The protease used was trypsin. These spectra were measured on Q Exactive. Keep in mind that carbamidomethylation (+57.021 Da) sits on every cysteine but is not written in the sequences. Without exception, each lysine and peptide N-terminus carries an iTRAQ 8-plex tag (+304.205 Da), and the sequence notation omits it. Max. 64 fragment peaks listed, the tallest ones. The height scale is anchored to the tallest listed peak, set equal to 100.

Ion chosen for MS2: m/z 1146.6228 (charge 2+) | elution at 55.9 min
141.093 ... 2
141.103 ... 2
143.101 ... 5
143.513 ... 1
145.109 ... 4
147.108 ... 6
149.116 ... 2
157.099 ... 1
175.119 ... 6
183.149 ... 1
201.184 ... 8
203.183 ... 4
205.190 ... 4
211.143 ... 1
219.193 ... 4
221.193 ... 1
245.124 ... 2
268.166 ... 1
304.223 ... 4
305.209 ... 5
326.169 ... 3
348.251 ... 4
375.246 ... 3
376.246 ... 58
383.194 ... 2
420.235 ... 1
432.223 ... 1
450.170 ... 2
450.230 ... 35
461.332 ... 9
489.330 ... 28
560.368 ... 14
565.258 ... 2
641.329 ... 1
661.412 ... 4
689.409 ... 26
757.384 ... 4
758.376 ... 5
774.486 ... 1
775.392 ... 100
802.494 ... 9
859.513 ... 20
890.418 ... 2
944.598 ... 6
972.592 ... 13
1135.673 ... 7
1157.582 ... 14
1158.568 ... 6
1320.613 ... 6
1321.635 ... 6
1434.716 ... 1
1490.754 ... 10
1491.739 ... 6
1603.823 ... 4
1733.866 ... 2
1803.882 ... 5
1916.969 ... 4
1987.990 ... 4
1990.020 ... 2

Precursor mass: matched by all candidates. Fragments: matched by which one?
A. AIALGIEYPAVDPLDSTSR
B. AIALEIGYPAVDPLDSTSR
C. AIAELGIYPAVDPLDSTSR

Result: C, AIAELGIYPAVDPLDSTSR.

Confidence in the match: secure
Fragment annotation:
175.119	y1
183.149	internal PL-CO
211.143	internal PL
245.124	y2-NH3
268.166	internal PAV
305.209	tag ion
326.169	internal DPL
348.251	a1
376.246	b1
432.223	y4-H2O
450.230	y4
461.332	a2
489.330	b2
560.368	b3
565.258	y5
661.412	a4
689.409	b4
757.384	y7-H2O
758.376	y7-NH3
775.392	y7
802.494	b5
859.513	b6
890.418	y8
944.598	a7
972.592	b7
1135.673	b8
1157.582	y11
1320.613	y12
1490.754	y14
1603.823	y15
1803.882	y17
1916.969	y18